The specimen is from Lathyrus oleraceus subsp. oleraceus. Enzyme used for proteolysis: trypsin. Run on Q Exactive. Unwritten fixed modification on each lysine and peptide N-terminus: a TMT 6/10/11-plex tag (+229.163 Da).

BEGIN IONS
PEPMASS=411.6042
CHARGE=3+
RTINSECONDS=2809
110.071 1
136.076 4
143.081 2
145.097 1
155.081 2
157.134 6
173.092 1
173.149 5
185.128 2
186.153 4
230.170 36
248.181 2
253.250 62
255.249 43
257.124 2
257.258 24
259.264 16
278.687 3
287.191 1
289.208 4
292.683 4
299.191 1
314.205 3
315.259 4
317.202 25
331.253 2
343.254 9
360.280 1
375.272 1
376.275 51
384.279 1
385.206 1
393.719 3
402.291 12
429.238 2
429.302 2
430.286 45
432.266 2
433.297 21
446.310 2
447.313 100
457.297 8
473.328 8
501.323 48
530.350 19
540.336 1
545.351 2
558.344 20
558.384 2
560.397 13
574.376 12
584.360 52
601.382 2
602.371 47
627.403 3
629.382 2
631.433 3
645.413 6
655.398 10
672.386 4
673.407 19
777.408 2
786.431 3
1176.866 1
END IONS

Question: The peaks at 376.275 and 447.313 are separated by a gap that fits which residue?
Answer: The residue mass of alanine (A) is 71.037, which matches the gap of 71.038.

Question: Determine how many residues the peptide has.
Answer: 8 residues in total.

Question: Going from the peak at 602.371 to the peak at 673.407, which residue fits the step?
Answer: gap=71.036; residue=alanine (A); residue mass=71.037

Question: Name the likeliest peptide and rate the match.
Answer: SLATAIAK, very high

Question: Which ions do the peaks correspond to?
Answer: {"internal AT-CO": 145.097, "internal AT-H2O": 155.081, "internal LA-CO": 157.134, "internal AT": 173.092, "internal LA": 185.128, "cleaved tag": 230.170, "a(1)": 289.208, "b(1)": 317.202, "y(1)": 376.275, "a(2)": 402.291, "y(2)-H2O": 429.302, "b(2)": 430.286, "y(2)": 447.313, "a(3)": 473.328, "b(3)": 501.323, "y(3)": 560.397, "a(4)": 574.376, "b(4)-H2O": 584.360, "b(4)": 602.371, "y(4)": 631.433, "a(5)": 645.413, "b(5)-H2O": 655.398, "b(5)": 673.407}
Looks chimeric with: LNTNNAAALPGK (4+), giving y(2) 433.297, b(2) 457.297, y(3) 530.350, b(3) 558.344, b(4) 672.386, b(5) 786.431